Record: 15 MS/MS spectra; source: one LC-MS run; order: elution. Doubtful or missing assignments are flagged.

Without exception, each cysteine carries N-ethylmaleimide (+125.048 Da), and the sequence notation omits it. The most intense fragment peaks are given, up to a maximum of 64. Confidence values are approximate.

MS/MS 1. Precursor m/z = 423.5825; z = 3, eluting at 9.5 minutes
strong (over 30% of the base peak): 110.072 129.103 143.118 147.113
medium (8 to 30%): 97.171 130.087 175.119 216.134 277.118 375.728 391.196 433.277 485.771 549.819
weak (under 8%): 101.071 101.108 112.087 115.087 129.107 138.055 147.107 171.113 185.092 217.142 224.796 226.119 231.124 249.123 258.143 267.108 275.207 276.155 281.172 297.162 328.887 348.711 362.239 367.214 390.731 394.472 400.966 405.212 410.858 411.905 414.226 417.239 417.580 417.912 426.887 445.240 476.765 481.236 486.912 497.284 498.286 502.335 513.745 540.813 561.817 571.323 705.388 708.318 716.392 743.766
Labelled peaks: y1 (147.113), y2 (275.207), y4 (502.335), y6^2+ (348.711), y7^2+ (417.239), y8^2+ (485.771), y9^2+ (549.819), b2 (171.113), b10^2+ (561.817), y1-H2O (129.103), y1-NH3 (130.087), a2 (143.118), p-H2O^3+ (417.580), p-NH3^3+ (417.912), K immonium (101.108), H immonium (110.072)
Possible sequences:
#1 GIKHHGHLNKK	0.98
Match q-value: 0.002 | Precursor neutral mass: 1267.726 Da | Order taken from the database: G1-I2, G6-H7, L8-N9

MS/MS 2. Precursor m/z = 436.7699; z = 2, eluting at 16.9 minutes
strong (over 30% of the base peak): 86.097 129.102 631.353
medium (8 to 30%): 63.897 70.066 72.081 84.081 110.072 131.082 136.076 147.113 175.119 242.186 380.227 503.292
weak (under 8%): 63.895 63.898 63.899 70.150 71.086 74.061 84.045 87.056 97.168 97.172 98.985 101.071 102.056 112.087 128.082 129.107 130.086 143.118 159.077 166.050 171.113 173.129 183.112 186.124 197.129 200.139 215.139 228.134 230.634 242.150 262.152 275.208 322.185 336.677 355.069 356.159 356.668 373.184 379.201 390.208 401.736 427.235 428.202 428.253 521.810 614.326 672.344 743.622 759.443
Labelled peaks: y1 (175.119), y2 (262.152), y3 (390.208), y4 (503.292), y5 (631.353), y6 (759.443), y6^2+ (380.227), b2 (242.186), y3-NH3 (373.184), y5-NH3 (614.326), p-NH3^2+ (428.253), Q-NH3 immonium (84.045), K-NH3 immonium (84.081), L/I immonium (86.097), Q immonium (101.071), R-NH3 immonium (112.087)
Possible sequences:
#1 IKQLQSR	0.95
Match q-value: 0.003 | Precursor neutral mass: 871.525 Da | Order taken from the database: none

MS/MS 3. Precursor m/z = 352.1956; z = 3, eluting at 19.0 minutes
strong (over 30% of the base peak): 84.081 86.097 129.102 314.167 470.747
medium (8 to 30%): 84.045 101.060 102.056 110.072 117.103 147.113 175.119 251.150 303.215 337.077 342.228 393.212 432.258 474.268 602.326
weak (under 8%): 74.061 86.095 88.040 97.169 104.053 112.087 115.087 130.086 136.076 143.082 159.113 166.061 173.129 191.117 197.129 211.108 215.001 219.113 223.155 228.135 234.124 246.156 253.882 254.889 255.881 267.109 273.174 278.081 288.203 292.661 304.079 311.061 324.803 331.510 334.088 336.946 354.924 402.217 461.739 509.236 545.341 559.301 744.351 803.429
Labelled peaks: none made
Possible sequences: unidentified
Precursor neutral mass: 1053.565 Da

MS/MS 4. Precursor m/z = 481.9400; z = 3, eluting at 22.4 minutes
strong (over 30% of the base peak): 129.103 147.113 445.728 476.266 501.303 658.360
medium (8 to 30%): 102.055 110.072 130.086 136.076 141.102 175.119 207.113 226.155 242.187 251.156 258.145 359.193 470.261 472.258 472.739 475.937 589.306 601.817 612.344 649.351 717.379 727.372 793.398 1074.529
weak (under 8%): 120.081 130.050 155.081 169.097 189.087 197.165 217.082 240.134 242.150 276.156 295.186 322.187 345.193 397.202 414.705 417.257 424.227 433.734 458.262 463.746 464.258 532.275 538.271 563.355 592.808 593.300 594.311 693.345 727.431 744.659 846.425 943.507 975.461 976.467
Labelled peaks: y1 (175.119), y9^2+ (601.817), y10^2+ (658.360), b2 (242.187), y6-H2O^2+ (414.705), y9-H2O^2+ (592.808), y9-NH3^2+ (593.300), y10-H2O^2+ (649.351), p-H2O^3+ (475.937), p-NH3^3+ (476.266), E immonium (102.055), H immonium (110.072), Y immonium (136.076)
Possible sequences:
#1 KLSRIELEHYR	0.85
#2 something unlisted	0.15
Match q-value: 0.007 | Precursor neutral mass: 1442.798 Da | Order taken from the database: S3-Y10

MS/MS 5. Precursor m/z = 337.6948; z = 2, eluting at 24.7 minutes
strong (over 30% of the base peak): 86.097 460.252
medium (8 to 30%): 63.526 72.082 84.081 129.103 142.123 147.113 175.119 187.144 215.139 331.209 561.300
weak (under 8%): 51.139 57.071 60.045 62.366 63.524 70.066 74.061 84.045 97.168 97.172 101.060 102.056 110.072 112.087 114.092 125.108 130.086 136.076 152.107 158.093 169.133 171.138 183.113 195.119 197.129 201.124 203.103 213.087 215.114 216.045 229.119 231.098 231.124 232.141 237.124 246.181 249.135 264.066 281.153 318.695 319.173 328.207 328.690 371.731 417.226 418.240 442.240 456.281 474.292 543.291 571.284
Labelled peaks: none made
Possible sequences: unassigned
Precursor neutral mass: 673.375 Da

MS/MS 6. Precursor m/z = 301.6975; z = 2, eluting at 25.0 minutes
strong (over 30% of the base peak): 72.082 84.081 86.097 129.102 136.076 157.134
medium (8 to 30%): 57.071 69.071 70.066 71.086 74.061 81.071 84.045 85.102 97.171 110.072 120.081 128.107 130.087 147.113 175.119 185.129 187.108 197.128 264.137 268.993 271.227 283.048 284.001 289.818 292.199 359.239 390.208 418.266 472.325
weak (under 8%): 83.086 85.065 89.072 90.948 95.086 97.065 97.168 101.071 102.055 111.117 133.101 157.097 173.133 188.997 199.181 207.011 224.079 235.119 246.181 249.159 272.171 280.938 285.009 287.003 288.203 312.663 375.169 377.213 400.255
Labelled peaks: none made
Possible sequences: unknown
Precursor neutral mass: 601.380 Da

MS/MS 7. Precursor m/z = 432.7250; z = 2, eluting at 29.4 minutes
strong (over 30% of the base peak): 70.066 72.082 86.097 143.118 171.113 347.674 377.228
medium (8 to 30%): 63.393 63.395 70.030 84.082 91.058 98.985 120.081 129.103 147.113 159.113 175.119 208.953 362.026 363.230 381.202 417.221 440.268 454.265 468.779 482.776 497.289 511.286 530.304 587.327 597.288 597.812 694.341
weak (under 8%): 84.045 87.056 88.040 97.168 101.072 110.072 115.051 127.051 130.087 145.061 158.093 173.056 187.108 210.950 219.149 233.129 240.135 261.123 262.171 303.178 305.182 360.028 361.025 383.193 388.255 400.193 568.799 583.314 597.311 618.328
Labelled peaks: y1 (147.113), y3 (305.182), y5 (597.288), y6 (694.341), y6^2+ (347.674), y7^2+ (383.193), b2 (171.113), y1-H2O (129.103), y1-NH3 (130.087), a2 (143.118), P immonium (70.066), V immonium (72.082), E-H2O immonium (84.045), K-NH3 immonium (84.082)
Possible sequences:
#1 VAPYEASK	0.70
#2 something unlisted	0.30
Precursor neutral mass: 863.435 Da

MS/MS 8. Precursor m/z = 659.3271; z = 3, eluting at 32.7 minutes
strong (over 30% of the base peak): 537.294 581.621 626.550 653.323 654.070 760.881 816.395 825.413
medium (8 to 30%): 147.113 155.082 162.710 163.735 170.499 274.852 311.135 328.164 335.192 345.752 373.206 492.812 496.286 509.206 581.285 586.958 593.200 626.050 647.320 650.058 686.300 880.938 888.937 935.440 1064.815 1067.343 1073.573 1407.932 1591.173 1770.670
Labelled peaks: y1 (147.113), y3 (335.192), y8 (935.440), y13^2+ (760.881), y15^2+ (888.937), b3 (328.164), y14-NH3^2+ (816.395), b3-NH3 (311.135), p-H2O^3+ (653.323)
Possible sequences:
#1 QAQQSEQKLQQESQTSK	0.90
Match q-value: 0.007 | Precursor neutral mass: 1974.959 Da | Order taken from the database: Q1-A2, S5-L9, Q10-Q14, T15-S16

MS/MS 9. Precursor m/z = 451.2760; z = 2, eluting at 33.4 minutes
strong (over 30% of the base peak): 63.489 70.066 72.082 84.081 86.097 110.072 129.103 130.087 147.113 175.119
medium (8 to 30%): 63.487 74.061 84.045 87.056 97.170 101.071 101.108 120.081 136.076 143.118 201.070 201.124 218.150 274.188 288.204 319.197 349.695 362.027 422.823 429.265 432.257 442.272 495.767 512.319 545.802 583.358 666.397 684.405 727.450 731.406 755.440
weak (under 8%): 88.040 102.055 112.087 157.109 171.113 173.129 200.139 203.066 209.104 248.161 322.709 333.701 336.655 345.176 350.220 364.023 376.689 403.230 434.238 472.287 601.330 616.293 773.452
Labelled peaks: y1 (147.113), y2 (218.150), y3 (319.197), b4 (512.319), b5 (583.358), b6 (684.405), b7 (755.440), y1-H2O (129.103), y1-NH3 (130.087), y2-H2O (200.139), y2-NH3 (201.124), b6-H2O (666.397), b6-H2O^2+ (333.701), a7 (727.450), p-H2O^2+ (442.272), T immonium (74.061), E-H2O immonium (84.045), K-NH3 immonium (84.081), L/I immonium (86.097), K immonium (101.108), E immonium (102.055), R-NH3 immonium (112.087)
Possible sequences:
#1 RELIATAK	0.70
#2 something unlisted	0.30
Precursor neutral mass: 900.537 Da

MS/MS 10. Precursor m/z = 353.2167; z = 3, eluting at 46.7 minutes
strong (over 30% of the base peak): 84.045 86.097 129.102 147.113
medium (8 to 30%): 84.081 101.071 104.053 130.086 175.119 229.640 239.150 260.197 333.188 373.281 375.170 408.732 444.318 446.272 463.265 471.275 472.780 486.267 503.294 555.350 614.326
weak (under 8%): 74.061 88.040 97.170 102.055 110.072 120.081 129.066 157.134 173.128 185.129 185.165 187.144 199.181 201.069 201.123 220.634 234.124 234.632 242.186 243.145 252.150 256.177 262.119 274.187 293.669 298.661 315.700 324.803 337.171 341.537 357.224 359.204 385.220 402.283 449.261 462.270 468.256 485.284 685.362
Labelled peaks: y1 (147.113), y1^2+ (74.061), y2 (260.197), y3 (373.281), y3^2+ (187.144), y4 (444.318), b2 (256.177), b3 (385.220), b4 (486.267), b5 (614.326), b6 (685.362), y1-H2O (129.102), y1-NH3 (130.086), y2-H2O (242.186), y5-NH3 (555.350), y8-NH3^2+ (471.275), b2-NH3 (239.150), b2-NH3^2+ (120.081), b4-H2O (468.256), b4-H2O^2+ (234.632), b5-H2O^2+ (298.661), a3 (357.224), internal AI-CO (157.134), internal AI (185.129), E-H2O immonium (84.045), K-NH3 immonium (84.081), L/I immonium (86.097), Q immonium (101.071), E immonium (102.055)
Possible sequences:
#1 VRETQAILK	0.98
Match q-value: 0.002 | Precursor neutral mass: 1056.628 Da | Order taken from the database: V1-R2

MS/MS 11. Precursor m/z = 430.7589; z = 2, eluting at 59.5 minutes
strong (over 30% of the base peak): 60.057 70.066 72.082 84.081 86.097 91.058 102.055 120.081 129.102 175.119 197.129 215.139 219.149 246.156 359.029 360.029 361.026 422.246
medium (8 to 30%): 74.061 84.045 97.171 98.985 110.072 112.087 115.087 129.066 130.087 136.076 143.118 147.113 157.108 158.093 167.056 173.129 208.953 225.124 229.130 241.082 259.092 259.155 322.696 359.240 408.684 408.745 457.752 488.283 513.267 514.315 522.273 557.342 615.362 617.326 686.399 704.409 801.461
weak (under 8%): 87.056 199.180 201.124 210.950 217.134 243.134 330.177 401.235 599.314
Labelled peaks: y1 (175.119), y2 (246.156), y5 (557.342), y6 (704.409), b3 (401.235), b4 (514.315), b5 (615.362), b6 (686.399), y1-H2O (157.108), y1-NH3 (158.093), y2-NH3 (229.130), y3-NH3 (330.177), p-NH3^2+ (422.246), P immonium (70.066), T immonium (74.061), L/I immonium (86.097), R-NH3 immonium (112.087), F immonium (120.081)
Possible sequences:
#1 RFPITAR	0.85
#2 something unlisted	0.15
Precursor neutral mass: 859.503 Da | Order taken from the database: none

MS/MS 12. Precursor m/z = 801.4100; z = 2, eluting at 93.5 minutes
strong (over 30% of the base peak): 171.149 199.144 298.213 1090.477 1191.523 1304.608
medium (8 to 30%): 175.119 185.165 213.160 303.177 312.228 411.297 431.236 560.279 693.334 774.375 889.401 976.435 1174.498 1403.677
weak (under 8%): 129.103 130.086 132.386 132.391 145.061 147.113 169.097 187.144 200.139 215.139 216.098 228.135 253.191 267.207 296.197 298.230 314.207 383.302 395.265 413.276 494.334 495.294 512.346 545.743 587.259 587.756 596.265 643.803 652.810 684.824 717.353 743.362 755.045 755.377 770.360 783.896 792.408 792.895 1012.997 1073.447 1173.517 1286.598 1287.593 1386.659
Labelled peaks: none made
Possible sequences: unassigned
Precursor neutral mass: 1600.805 Da

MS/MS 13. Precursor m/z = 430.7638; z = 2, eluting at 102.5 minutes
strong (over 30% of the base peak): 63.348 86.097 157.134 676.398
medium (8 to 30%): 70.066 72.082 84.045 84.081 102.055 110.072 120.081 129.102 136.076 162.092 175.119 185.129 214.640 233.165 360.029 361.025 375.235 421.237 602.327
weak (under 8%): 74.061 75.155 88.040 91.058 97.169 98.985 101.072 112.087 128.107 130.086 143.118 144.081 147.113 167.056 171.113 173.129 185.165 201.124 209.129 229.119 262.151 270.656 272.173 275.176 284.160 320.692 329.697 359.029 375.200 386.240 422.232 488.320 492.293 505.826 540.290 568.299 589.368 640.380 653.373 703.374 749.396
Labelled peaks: y1 (175.119), y2 (262.151), y3 (375.235), y4 (488.320), y5 (589.368), y6 (676.398), b2 (185.129), y6-H2O^2+ (329.697), y7-H2O^2+ (386.240), a2 (157.134), T immonium (74.061), L/I immonium (86.097), R-NH3 immonium (112.087)
Possible sequences:
#1 ALSTLLSR	0.90
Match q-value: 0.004 | Precursor neutral mass: 859.513 Da | Order taken from the database: A1-L2

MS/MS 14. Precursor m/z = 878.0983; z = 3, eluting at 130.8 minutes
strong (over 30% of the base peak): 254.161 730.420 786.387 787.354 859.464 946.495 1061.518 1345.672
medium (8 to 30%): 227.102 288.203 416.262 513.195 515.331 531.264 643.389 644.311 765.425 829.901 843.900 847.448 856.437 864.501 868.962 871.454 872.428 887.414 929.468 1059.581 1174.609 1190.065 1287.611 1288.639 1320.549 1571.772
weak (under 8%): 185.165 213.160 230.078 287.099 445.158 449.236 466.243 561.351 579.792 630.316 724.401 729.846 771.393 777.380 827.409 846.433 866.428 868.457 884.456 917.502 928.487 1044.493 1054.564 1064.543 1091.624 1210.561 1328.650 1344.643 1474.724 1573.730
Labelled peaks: y2 (288.203), y3 (416.262), y4 (515.331), y5 (643.389), y6 (730.420), y7 (859.464), y8 (946.495), y9 (1059.581), y10 (1174.609), y11 (1288.639), y12 (1345.672), y13 (1474.724), y14 (1571.772), y14^2+ (786.387), y21^2+ (1190.065), b2 (254.161), b5 (561.351), b7 (846.433), b9 (1061.518), b9^2+ (531.264), b10^2+ (579.792), b11 (1287.611), b11^2+ (644.311), b12 (1344.643), b13^2+ (729.846), b14^2+ (787.354), b15^2+ (843.900), b16^2+ (887.414), y8-H2O (928.487), y12-NH3 (1328.650), y14-H2O^2+ (777.380), b6-H2O (771.393), b8-H2O (929.468), b9-NH3 (1044.493), p-NH3^3+ (872.428), internal PE (227.102), internal ND (230.078), internal GND (287.099), internal PEGND (513.195)
Possible sequences:
#1 PRPPICGTNPEGNDLSESQVQIR	0.90
Precursor neutral mass: 2631.273 Da | Order taken from the database: P1-R2, P3-I5, C6-G7, T8-N9, I22-R23

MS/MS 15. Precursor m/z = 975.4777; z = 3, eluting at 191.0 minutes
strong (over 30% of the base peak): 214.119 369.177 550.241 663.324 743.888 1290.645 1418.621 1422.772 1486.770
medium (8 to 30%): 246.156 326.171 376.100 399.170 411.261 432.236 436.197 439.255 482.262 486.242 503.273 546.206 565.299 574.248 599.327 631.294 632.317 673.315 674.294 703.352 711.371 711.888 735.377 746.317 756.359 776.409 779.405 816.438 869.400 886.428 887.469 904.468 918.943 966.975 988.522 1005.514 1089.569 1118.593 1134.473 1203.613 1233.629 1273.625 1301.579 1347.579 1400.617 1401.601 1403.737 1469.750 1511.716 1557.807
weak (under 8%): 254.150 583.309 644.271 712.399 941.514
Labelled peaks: none made
Possible sequences: not identified
Precursor neutral mass: 2923.411 Da

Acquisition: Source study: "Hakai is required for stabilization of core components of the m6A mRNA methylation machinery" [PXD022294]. Species: Drosophila melanogaster. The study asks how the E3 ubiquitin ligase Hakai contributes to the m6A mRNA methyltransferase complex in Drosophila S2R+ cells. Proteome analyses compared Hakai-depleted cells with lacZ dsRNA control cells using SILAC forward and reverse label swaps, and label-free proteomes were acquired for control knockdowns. Sample details: strain: S2R+; material: cells; genotype: control knockdown (lacZ dsRNA). Protease used: trypsin. Acquired on Q Exactive Plus with HCD.